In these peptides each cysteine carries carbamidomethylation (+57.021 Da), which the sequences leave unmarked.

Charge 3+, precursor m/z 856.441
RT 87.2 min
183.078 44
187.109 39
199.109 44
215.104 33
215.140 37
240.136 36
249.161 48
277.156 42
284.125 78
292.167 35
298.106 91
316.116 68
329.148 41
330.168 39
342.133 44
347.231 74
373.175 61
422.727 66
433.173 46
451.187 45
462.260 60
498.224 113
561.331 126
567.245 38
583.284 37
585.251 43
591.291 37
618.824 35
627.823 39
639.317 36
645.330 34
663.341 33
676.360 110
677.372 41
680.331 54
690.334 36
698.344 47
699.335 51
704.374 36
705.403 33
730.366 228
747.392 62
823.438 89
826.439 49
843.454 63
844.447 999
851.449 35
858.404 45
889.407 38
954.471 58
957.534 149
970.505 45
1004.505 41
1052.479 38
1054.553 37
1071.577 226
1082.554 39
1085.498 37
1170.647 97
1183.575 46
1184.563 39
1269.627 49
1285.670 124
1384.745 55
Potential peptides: {"EADYKN[Deamidated]GKYIVDVNLPADVDSIK": "40%"}
Neutral mass: 2566.301 Da
Marked peaks: 183.078 = b2-H2O, 187.109 = internal-VD-CO, 215.104 = internal-VD, 249.161 = internal-YI-CO, 277.156 = internal-YI, 284.125 = internal-PAD, 292.167 = internal-YK, 298.106 = b3-H2O, 316.116 = b3, 329.148 = internal-DVN, 330.168 = y6-NH3 2+, 347.231 = y3, 422.727 = y8 2+, 462.260 = y4, 498.224 = internal-PADVD, 561.331 = y5, 583.284 = b10-H2O 2+, 676.360 = y6, 690.334 = b12-H2O 2+, 699.335 = b12 2+, 730.366 = y7-NH3, 747.392 = y7, 826.439 = y8-H2O, 844.447 = y8, 889.407 = b8-H2O, 957.534 = y9, 1052.479 = b9-H2O, 1054.553 = y10-NH3, 1071.577 = y10, 1170.647 = y11, 1183.575 = b10, 1285.670 = y12, 1384.745 = y13

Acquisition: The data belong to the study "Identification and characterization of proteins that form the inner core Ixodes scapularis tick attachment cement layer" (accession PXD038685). The study covers Ixodes scapularis and Oryctolagus cuniculus. Conditions of this sample: extract: urea protein extract, trypsin digest. The sample was digested using trypsin. The data come from Q Exactive HF.